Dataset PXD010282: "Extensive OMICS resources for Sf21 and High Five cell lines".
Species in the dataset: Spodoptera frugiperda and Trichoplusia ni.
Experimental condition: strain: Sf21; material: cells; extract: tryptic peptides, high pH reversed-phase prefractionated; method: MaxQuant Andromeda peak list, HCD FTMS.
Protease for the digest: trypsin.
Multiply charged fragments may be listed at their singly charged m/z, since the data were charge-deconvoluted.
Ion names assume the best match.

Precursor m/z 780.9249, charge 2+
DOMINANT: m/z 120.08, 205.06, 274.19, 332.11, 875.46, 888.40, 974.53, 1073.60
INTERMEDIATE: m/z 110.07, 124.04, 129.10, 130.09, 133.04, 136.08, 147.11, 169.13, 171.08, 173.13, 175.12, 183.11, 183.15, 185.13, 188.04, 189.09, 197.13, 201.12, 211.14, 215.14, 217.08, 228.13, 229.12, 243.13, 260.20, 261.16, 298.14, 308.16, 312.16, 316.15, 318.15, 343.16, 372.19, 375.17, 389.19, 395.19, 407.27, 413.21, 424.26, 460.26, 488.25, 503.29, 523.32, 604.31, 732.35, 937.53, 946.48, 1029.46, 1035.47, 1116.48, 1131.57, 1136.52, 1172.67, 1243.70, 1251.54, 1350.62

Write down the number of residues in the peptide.
The peptide is 15 residues long.

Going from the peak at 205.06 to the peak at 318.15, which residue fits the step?
Between the peaks lies a gap of 113.09, matching leucine or isoleucine (L/I), for which the residue mass is 113.08.

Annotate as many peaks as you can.
175.12 (y1 +R), 274.19 (y2 +V), 604.31 (y5 +TND), 875.46 (y8 +GTI), 974.53 (y9 +V), 1073.60 (y10 +V), 1172.67 (y11 +V), 1243.70 (y12 +A), 205.06 (b2 +GM[Oxidation]), 318.15 (b3 +I), 389.19 (b4 +A), 488.25 (b5 +V), 372.19 (y3-NH3), 424.26 (b5-CH4SO), 523.32 (b6-CH4SO), 460.26 (a5)

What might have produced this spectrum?
GM[Oxidation]IAVVVGTITNDVR - 99%

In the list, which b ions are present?
b2, b3, b4 and b5.

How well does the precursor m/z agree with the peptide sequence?
The calculated value is m/z 780.9243, and the resulting error is +0.7 ppm.

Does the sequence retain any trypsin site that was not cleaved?
No missed cleavages.

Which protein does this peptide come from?
Large ribosomal subunit protein eL18 (RpL18, Q962Y8, Spodoptera frugiperda), residues 77 to 91; the same sequence is also encoded elsewhere (other genes: 1).